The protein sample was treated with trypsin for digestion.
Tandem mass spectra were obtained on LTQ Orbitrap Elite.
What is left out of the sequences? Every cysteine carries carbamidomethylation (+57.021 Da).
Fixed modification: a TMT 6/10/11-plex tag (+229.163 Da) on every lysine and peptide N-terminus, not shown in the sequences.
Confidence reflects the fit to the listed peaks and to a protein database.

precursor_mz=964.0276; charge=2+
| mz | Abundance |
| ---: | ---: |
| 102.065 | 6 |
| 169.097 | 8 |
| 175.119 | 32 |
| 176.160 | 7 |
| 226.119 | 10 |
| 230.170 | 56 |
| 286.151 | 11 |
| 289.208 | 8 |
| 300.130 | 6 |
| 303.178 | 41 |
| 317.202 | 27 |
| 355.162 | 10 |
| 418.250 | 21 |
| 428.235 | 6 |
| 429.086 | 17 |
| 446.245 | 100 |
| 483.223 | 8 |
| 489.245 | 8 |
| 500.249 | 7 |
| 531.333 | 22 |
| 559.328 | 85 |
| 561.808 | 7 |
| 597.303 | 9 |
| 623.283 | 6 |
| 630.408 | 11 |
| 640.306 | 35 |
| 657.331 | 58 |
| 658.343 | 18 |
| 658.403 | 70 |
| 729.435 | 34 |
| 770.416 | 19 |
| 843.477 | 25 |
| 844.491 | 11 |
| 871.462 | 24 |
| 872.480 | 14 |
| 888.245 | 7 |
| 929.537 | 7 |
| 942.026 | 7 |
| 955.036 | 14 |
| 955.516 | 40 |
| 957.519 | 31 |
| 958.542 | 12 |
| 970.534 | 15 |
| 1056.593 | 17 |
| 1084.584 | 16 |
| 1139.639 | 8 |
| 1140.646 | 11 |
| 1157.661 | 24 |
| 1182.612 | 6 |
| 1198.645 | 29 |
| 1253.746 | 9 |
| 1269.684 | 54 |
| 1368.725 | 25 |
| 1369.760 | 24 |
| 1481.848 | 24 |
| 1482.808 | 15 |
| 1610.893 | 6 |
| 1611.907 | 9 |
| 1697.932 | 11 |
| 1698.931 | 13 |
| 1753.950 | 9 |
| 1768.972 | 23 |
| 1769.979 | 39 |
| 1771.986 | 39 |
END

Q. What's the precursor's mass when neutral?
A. It is 1926.041 Da, since (m/z − 1.00728) × 2 gives that value.

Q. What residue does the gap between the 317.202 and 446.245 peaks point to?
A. The gap comes to 129.043. The residue that fits is glutamate (E), residue mass 129.043.

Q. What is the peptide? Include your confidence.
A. {"SELVANNVTLPAGEQR": "confident"}

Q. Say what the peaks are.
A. int PA 169.097, y_1 175.119, int PAG 226.119, intact tag 230.170, y_2-NH3 286.151, a_1 289.208, int ANN 300.130, y_2 303.178, b_1 317.202, int PAGE 355.162, a_2 418.250, b_2-H2O 428.235, b_2 446.245, int PAGEQ 483.223, y_4 489.245, a_3 531.333, b_3 559.328, y_6-NH3 640.306, y_6 657.331, b_4 658.403, b_5 729.435, y_7 770.416, b_6 843.477, y_8 871.462, parent-NH3 2+ 955.516, b_7 957.519, y_9 970.534, b_8 1056.593, y_10 1084.584, y_13 1368.725